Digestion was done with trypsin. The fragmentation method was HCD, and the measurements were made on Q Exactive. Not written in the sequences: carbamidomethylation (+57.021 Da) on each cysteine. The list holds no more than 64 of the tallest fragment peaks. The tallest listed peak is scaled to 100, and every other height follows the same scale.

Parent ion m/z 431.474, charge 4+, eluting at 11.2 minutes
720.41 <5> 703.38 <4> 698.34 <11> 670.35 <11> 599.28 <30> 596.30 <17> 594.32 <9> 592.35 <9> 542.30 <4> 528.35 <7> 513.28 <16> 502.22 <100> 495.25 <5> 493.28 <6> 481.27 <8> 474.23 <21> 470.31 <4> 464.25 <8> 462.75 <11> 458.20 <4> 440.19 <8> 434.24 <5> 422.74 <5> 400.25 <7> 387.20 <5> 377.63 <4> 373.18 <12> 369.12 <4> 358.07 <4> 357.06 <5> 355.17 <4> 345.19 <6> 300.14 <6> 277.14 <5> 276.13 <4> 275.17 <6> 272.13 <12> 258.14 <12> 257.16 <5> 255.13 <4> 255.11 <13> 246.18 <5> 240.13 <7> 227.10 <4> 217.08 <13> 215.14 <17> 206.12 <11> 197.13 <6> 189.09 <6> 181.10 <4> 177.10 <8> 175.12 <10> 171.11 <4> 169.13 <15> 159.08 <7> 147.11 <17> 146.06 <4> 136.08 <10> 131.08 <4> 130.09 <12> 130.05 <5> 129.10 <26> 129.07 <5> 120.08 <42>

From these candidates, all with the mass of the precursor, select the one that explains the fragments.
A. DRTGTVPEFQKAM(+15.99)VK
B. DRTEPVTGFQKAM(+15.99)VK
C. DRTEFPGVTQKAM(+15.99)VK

Select B (DRTEPVTGFQKAM(+15.99)VK). Count of matched b and y ions: 8 for A, 14 for B and 8 for C.

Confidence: 99%
Peak annotations: y1 147.11, y2 246.18, y4 464.25, y5 592.35, y6 720.41, y7²⁺ 434.24, y8²⁺ 462.75, y9²⁺ 513.28, b2 272.13, b3 373.18, b4 502.22, b5 599.28, b5²⁺ 300.14, b6 698.34, y1-H2O 129.10, y1-NH3 130.09, y4-CH4SO 400.25, y5-CH4SO 528.35, y6-NH3 703.38, y9-CH4SO²⁺ 481.27, b2-NH3 255.11, b3-H2O 355.17, a3 345.19, a4 474.23, a6 670.35, internal TG-CO 131.08, internal TG 159.08, internal PV-CO 169.13, internal PV 197.13, internal EP 227.10, internal VTG-H2O 240.13, internal QK 257.16, internal VTG 258.14, internal FQ 276.13, internal RTE 387.20, immonium F 120.08